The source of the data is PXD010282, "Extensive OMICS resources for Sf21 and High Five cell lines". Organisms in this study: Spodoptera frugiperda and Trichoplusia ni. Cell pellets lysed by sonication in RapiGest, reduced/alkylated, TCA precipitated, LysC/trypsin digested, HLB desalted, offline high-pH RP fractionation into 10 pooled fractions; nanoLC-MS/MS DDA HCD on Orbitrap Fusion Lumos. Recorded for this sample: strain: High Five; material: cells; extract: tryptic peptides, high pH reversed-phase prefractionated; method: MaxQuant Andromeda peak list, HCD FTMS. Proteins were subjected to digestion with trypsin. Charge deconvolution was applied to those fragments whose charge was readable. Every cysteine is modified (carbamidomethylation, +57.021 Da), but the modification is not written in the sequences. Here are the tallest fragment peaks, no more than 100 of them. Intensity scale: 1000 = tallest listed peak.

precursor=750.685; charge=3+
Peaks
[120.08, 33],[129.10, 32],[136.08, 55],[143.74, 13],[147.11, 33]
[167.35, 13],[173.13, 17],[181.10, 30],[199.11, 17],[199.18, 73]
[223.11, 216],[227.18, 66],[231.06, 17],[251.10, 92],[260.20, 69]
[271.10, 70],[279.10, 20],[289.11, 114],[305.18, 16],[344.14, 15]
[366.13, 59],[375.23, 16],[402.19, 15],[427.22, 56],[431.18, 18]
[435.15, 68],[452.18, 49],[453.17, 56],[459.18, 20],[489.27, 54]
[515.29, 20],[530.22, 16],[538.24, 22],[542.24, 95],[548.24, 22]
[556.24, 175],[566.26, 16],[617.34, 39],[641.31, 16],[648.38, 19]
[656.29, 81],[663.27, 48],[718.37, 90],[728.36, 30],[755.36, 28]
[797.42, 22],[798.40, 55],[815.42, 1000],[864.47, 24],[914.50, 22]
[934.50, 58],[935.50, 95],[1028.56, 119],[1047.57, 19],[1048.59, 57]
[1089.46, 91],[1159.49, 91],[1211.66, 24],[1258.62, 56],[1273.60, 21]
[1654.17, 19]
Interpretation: SYDSIDPTIDDNVPTQNDIK
Certainty: secure
Not ruled out: none in contention
Molecular formula: C95H148N24O39
Cleavages seen: 12 of 19
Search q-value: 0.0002
From protein: DnaJ homolog subfamily C member 2 (LOC113502036, A0A7E5WEU6)
Precursor neutral mass: 2249.033 Da
Peak assignments: 815.42 -> y7, 223.11 -> a2, 556.24 -> int(PTQND), 1028.56 -> y9, 542.24 -> int(PTIDD), 251.10 -> b2, 1089.46 -> b10-H2O, 718.37 -> y6, 656.29 -> int(PTIDDN), 260.20 -> y2, 435.15 -> b4-H2O, 366.13 -> b3, 453.17 -> b4, 427.22 -> int(IDPT), 136.08 -> imm(Y), 798.40 -> y7-NH3, 489.27 -> y4, 663.27 -> b6-H2O, 617.34 -> y5, 147.11 -> y1, 129.10 -> y1-H2O, 728.36 -> y13-NH3²⁺, 181.10 -> int(PT-H2O), 548.24 -> b5-H2O, 797.42 -> y7-H2O, 914.50 -> y8, 279.10 -> int(YD), 431.18 -> int(DSID), 199.11 -> int(PT), 231.06 -> int(DD), 375.23 -> y3, 344.14 -> int(IDD)